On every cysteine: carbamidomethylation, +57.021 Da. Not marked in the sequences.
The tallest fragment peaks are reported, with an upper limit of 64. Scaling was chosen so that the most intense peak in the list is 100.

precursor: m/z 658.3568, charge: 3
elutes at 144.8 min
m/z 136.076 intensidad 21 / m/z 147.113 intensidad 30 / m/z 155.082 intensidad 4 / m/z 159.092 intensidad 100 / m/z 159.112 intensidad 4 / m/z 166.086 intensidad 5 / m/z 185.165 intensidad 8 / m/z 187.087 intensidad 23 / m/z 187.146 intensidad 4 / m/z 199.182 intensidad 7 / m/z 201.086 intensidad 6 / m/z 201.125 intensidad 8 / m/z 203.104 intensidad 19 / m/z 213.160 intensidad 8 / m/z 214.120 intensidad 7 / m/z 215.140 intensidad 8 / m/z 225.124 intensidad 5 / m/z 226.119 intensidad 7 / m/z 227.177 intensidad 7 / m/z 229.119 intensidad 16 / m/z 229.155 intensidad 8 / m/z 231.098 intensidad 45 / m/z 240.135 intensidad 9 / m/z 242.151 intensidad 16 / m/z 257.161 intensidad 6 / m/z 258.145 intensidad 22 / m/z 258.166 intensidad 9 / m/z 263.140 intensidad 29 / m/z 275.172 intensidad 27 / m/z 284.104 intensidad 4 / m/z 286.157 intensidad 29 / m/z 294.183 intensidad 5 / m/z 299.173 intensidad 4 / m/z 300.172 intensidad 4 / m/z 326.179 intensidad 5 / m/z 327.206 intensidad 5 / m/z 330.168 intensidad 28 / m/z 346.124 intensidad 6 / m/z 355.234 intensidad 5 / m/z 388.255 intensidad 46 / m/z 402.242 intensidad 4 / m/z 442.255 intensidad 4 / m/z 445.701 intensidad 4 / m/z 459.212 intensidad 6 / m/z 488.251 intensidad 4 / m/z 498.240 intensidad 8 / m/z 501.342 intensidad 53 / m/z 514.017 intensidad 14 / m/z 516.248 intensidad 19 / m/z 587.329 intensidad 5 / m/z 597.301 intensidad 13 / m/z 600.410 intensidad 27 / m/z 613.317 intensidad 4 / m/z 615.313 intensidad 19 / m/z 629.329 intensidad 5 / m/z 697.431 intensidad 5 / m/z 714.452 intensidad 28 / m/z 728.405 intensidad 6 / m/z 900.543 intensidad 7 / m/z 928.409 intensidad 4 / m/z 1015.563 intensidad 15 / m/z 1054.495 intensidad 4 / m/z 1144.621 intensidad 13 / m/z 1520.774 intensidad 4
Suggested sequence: VWTEVLTEDWNVLLQK
ID confidence: 99%
Molecular formula: C92H141N21O27; Matched intensity: 78%; Bonds covered: 13 of 15; Observed mass: 1972.049 Da; Residues whose order the peaks leave open: V1-W2, T3-E4
Assigned peaks:
147.11  y1 +K
275.17  y2 +Q
388.26  y3 +L
501.34  y4 +L
600.41  y5 +V
714.45  y6 +N
900.54  y7 +W
1015.56  y8 +D
1144.62  y9 +E
286.16  b2 +VW
516.25  b4 +TE
615.31  b5 +V
728.41  b6 +L
257.16  y2-H2O
258.15  y2-NH3
697.43  y6-NH3
442.26  y7-NH3++
498.24  b4-H2O
597.30  b5-H2O
258.17  a2
488.25  a4
185.17  int. VL-CO
187.15  int. LT-CO
199.18  int. LL-CO
201.13  int. EV-CO
203.10  int. TE-CO
213.16  int. VL
214.12  int. NV
215.14  int. LT
227.18  int. LL
229.12  int. EV
231.10  int. TE
242.15  int. LQ
327.21  int. NVL
330.17  int. TEV
346.12  int. TED
355.23  int. LLQ
459.21  int. LTED
159.09  immonium W

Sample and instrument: The material is from Nematostella vectensis. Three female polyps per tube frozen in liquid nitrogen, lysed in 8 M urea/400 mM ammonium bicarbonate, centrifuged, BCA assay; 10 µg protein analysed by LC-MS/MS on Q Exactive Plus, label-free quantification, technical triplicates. Experimental condition: material: whole polyps (3 females pooled); strain: North Carolina population; treatment: control (20 °C, normal conditions). Proteins were cut into peptides with trypsin. Note that fragmentation was by HCD.